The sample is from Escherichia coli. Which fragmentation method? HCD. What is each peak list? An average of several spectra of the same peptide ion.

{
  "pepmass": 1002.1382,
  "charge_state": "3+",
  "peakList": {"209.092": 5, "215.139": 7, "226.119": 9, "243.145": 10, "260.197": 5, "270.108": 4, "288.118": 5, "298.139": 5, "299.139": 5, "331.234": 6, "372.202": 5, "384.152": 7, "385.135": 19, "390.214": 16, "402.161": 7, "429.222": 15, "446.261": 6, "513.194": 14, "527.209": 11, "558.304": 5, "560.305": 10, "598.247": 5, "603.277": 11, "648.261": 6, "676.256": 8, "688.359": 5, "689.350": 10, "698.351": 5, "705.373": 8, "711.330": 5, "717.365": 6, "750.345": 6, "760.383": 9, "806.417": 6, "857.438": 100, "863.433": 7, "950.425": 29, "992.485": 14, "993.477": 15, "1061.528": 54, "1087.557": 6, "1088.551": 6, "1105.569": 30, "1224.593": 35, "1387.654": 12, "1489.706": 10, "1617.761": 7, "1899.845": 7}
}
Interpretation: NKFPAFTGELPN(deam)GDQYYGFPAENDALK, probability 0.99
Modified residues: deamidation on N12 | Monoisotopic mass: 3003.3927 Da | Explained intensity: 89% | Backbone bonds with an ion: 18 of 26 | Residues whose order the peaks leave open: N1-K2, P4-A5, G8-E9, P11-D14, G18-F19, L26-K27
Peak annotations: 226.119: b2-NH3 | 243.145: b2 | 260.197: y2 | 270.108: internal PN(deam)G | 288.118: internal TGE | 298.139: internal PAE | 331.234: y3 | 372.202: b3-H2O | 384.152: internal YYG | 385.135: internal PN(deam)GD | 390.214: b3 | 429.222: y8 2+ | 446.261: y4 | 513.194: internal PN(deam)GDQ | 527.209: internal PAEND | 558.304: b5 | 560.305: y5 | 598.247: internal PAENDA | 603.277: internal PAFTGE | 676.256: internal PN(deam)GDQY | 689.350: y6 | 705.373: b6 | 760.383: y7 | 806.417: b7 | 857.438: y8 | 950.425: y17 2+ | 992.485: b9 | 993.477: b9 13C | 1061.528: y10 | 1087.557: b10-H2O | 1088.551: b10-NH3 | 1105.569: b10 | 1224.593: y11 | 1387.654: y12 | 1489.706: b14 | 1617.761: b15 | 1899.845: y17